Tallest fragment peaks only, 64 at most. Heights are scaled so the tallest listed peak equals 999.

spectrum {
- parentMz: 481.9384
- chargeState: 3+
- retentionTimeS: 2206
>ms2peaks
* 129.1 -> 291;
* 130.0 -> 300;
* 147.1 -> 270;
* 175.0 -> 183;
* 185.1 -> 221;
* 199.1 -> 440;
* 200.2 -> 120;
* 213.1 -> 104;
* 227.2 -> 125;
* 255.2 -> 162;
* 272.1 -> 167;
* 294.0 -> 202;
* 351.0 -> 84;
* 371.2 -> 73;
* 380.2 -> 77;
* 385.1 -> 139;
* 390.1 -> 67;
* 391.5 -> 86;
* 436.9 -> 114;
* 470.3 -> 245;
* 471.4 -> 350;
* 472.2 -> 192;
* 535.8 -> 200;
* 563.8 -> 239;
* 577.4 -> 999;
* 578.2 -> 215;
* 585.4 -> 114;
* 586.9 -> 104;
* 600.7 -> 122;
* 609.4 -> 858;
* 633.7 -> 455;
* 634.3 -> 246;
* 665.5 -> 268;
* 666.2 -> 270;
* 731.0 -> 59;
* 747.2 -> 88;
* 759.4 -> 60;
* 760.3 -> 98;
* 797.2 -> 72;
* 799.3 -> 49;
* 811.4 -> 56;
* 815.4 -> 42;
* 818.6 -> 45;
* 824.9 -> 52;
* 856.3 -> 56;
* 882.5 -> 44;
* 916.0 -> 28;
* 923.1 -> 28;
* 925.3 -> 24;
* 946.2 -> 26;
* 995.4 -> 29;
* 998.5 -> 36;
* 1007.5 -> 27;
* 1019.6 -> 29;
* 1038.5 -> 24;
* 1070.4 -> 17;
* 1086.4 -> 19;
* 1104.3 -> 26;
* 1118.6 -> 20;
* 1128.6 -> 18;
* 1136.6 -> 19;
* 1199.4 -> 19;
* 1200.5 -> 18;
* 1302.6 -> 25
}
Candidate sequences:
  IIM(ox)ELRSDVVPR, probability 99%
Mods: oxidation on M3 | Molecular formula: C62H110N18O19S | Theoretical neutral mass: 1442.7915 Da | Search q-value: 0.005 | Measured neutral mass: 1442.793 Da | Residues whose order the peaks leave open: L5-S7
Annotated peaks: 175.0 -> y1, 272.1 -> y2, 371.2 -> y3, 470.3 -> y4, 585.4 -> y5, 471.4 -> y8^2, 1070.4 -> y9, 535.8 -> y9^2, 609.4 -> y10^2, 666.2 -> y11^2, 227.2 -> b2, 586.9 -> b10^2, 255.2 -> y2-NH3, 811.4 -> y7-NH3, 199.1 -> a2

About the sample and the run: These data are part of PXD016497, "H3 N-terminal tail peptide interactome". The sample is from Xenopus laevis. Experimental condition: material: egg extract; extract: biotinylated H3.3 N-terminal tail peptide pull-down, streptavidin beads. Protein cleavage by trypsin. The mass spectrometer used was Orbitrap Fusion, with HCD as the fragmentation method. Expect fragment mass errors of up to 0.5 m/z.